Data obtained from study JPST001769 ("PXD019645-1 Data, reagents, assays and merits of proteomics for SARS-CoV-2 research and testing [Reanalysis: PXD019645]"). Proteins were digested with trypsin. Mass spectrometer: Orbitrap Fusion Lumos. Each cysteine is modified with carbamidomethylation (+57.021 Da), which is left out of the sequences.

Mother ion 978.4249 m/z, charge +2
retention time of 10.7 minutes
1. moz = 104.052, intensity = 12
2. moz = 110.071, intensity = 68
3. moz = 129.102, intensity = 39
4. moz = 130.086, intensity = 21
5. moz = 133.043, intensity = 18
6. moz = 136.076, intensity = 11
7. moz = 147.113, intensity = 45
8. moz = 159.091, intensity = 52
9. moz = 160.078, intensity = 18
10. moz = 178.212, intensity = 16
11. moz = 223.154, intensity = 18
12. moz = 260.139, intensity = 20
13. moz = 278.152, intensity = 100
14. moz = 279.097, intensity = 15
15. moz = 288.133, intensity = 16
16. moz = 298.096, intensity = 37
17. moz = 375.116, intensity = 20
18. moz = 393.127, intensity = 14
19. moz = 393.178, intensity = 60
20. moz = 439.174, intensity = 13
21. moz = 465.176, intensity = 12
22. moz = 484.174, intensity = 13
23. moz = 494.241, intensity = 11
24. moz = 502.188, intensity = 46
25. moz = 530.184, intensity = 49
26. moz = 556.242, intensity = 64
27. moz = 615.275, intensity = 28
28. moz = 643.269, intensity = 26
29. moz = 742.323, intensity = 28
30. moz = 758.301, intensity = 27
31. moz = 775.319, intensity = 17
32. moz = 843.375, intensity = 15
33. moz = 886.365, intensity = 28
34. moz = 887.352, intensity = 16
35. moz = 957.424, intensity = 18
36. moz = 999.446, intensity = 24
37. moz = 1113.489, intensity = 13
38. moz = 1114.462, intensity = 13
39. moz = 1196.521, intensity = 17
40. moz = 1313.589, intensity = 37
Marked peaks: 147.11 (y1); 278.15 (y2); 393.18 (y3); 556.24 (y4); 742.32 (y5); 843.38 (y6); 957.42 (y7); 1313.59 (y10); 393.13 (b3); 530.18 (b4); 643.27 (b5); 758.30 (b6); 886.37 (b7); 999.45 (b8); 1113.49 (b9); 129.10 (y1-H2O); 130.09 (y1-NH3); 375.12 (b3-H2O); 1196.52 (b10-H2O); 502.19 (a4); 615.28 (a5); 260.14 (int TW-CO); 279.10 (int YD); 288.13 (int TW); 298.10 (int CH); 465.18 (int WYD); 104.05 (imm(M)); 110.07 (imm(H)); 133.04 (imm(C(cam))); 136.08 (imm(Y)); 159.09 (imm(W))
Candidate peptides:
1. MTCHIDQLNTWYDMK, 99%
Chemical formula: C84H126N22O26S3
Calculated monoisotopic mass: 1954.8376 Da
Precursor mass error: -1.2 ppm
Intensity explained: 88%
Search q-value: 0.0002
Residues whose order the peaks leave open: M1-C3